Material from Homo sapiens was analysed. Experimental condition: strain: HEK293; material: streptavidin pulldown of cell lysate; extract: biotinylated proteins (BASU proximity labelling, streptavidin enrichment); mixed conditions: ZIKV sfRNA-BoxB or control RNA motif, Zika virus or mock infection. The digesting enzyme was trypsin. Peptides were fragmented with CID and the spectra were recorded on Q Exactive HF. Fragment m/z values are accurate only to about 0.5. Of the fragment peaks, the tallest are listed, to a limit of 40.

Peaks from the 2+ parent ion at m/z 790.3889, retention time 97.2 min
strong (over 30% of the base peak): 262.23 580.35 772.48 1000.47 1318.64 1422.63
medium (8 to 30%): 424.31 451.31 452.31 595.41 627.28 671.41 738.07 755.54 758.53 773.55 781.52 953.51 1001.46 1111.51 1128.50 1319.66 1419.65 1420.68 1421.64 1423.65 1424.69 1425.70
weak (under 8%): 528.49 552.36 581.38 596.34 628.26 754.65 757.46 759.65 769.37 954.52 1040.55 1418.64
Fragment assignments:
b8	1318.64
b2	580.35
y8	1000.47
y2	262.23
b5	953.51
b1	452.31
y5	627.28
b8 isotope	1319.66
precursor-H2O^2+	781.52
y9	1128.50
y8 isotope	1001.46
y9-NH3	1111.51
a1	424.31
b6	1040.55
a2	552.36
b5 isotope	954.52
b2 isotope	581.38
y5 isotope	628.26
Peptide call: [+304.2071]-FQPFESYDSR (firm, 99%)
Modified residues: a TMTpro tag on the N-terminus; Chemical formula: C66[13C]7H103N15[15N]2O22; Error: -0.4 ppm; Explained intensity: 54%; Bond coverage: 5 of 9; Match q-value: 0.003; Protein match: A-kinase anchor protein 8 (AKAP8, O43823); Position in protein: 128-137; Taxon: Homo sapiens